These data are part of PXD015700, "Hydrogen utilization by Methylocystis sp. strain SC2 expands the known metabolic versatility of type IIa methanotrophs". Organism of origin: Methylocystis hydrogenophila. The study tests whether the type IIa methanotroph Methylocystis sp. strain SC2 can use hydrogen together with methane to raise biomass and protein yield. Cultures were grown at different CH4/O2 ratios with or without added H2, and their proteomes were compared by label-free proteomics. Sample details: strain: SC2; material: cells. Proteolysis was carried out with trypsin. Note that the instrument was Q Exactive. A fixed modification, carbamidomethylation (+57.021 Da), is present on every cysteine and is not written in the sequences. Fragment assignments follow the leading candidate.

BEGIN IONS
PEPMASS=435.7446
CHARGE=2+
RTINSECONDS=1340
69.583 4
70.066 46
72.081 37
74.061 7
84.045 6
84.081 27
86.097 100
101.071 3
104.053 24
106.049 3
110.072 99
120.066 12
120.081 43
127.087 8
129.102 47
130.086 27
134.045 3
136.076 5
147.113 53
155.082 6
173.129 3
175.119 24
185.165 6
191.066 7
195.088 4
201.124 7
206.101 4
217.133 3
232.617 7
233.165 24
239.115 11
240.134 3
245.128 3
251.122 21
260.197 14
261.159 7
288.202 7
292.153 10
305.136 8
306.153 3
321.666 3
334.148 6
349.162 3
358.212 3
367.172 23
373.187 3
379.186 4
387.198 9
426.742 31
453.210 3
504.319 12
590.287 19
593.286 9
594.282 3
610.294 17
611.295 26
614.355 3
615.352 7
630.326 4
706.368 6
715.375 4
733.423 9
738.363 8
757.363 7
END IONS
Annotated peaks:
m/z 86.097: imm. L/I
m/z 110.072: imm. H
m/z 147.113: y1
m/z 129.102: y1-H2O
m/z 70.066: imm. P
m/z 120.081: imm. F
m/z 426.742: prec-H2O 2+
m/z 130.086: y1-NH3
m/z 84.081: imm. K-NH3
m/z 611.295: b5
m/z 233.165: int. FI-CO
m/z 367.172: b3
m/z 260.197: y2
m/z 504.319: y4
m/z 239.115: b2
m/z 593.286: b5-H2O
m/z 733.423: y6
m/z 74.061: imm. T
m/z 232.617: b4 2+
m/z 615.352: y5-NH3
m/z 261.159: int. FI
m/z 706.368: b6-H2O
m/z 84.045: imm. Q-NH3
m/z 358.212: y6-H2O 2+
m/z 349.162: b3-H2O
m/z 101.071: imm. Q
m/z 245.128: int. PF
m/z 373.187: int. QPF
m/z 217.133: int. PF-CO
m/z 306.153: b5 2+
Proposed sequence: HTQPFIK
Conf.: 99%
Competing matches: none
Molecular formula: C41H63N11O10
Theoretical neutral mass: 869.4759 Da
Precursor error: -1.5 ppm
Explained intensity: 69%
Backbone bonds with an ion: 6 of 6
Precursor neutral mass: 869.475 Da